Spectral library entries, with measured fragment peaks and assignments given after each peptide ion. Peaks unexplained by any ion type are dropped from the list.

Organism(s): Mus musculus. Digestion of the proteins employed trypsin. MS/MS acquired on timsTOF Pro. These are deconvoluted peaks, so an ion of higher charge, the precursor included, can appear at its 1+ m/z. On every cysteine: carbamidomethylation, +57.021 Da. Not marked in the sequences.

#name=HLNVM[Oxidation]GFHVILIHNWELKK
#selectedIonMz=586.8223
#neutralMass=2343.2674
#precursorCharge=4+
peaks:
251.1509/2 b2
388.2924/3 y3
430.1690/3 internal-NWE
464.2625/3 b4
517.3347/4 y4
567.2289/2 internal-HNWE
611.2957/2 b5
668.3192/4 b6
703.4153/7 y5
815.3833/4 b7
817.4550/11 y6
888.4458/3 b8-CH4SO
952.4419/10 b8
987.5170/2 b9-CH4SO
1051.5110/10 b9
1100.5973/3 b10-CH4SO
1164.6014/17 b10
1277.6826/17 b11
1293.7643/7 y10
1390.7640/5 b12
1527.8270/2 b13
1529.8915/6 y12
1641.8661/9 b14
1827.9410/5 b15
1892.9905/4 b16-CH4SO
2094.1294/5 y17
2207.2207/3 y18
2344.2715/100 precursor
How sure: confident, 99%

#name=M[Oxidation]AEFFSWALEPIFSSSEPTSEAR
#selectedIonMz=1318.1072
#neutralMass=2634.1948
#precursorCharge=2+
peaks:
495.1887/2 b4
642.2563/3 b5
660.3314/9 y6
711.2818/2 b6-H2O
729.2907/2 b6
789.3733/2 y7
963.4321/1 y9
986.4047/5 b8
1050.4677/5 y10
1099.4907/4 b9
1197.5341/3 y11
1228.5309/8 b10
1407.6705/6 y13
2635.1965/100 precursor
How sure: confident, 99%

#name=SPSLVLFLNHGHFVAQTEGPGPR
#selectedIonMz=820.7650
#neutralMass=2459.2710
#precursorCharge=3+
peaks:
357.2129/1 a4
367.1960/2 b4-H2O
385.2089/2 b4
456.2818/2 a5
466.2650/2 b5-H2O
483.2655/2 y5
484.2748/5 b5
597.3568/2 b6
651.8493/1 b12++
676.8341/2 y13++
713.3551/2 y7
841.4170/1 y8
912.4492/4 y9
1011.5188/3 y10
1295.6442/1 y12
1449.7678/2 b13
1489.7369/2 y14
1548.8293/3 b14
1603.7698/2 y15
1716.8531/5 y16
1747.9238/2 b16
1863.9240/14 y17
1977.0052/18 y18
2076.0762/13 y19
2189.1616/2 y20
2258.1699/2 y21-H2O
2276.1926/2 y21
2373.2495/3 y22
2460.2737/100 precursor
How sure: confident, 99%

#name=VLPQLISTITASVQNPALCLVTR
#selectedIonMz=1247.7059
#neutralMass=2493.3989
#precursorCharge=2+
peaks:
226.1173/4 internal-PQ
339.2017/16 internal-LPQ
452.2867/17 internal-LPQL
488.3117/5 y4
551.3507/34 b5
636.4434/3 a6
648.3469/23 y5
664.4383/30 b6
733.4619/7 b7-H2O
751.4698/12 b7
761.4377/3 y6
834.5046/11 b8-H2O
852.5164/20 b8
929.5201/31 y8
947.5872/19 b9-H2O
965.5933/10 b9
1043.5688/10 y9
1066.6459/9 b10
1119.6729/8 b11-H2O
1171.6239/19 y10
1305.7762/3 b13-H2O
1357.7249/8 y12
1428.7563/7 y13
1529.8062/5 y14
2265.2292/23 y21-NH3
2282.2500/100 y21
2494.3997/57 precursor
How sure: confident, 99%

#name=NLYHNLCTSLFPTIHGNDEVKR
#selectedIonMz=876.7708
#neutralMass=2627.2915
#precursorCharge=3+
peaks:
528.2537/3 b4
531.3250/2 y4
755.3842/2 b6
760.3878/1 y6
817.4144/5 y7
954.4727/6 y8
1067.5571/1 y9
1085.4801/2 b9-H2O
1103.4926/2 b9
1198.5648/2 b10-H2O
1216.5729/2 b10
1265.6569/14 y11
1363.6392/2 b11
1811.8798/1 b15
1873.9189/3 y16
1987.0049/1 y17
2101.0471/4 y18
2238.1018/8 y19
2401.1758/5 y20
2514.2512/1 y21
2628.2939/100 precursor
How sure: confident, 99%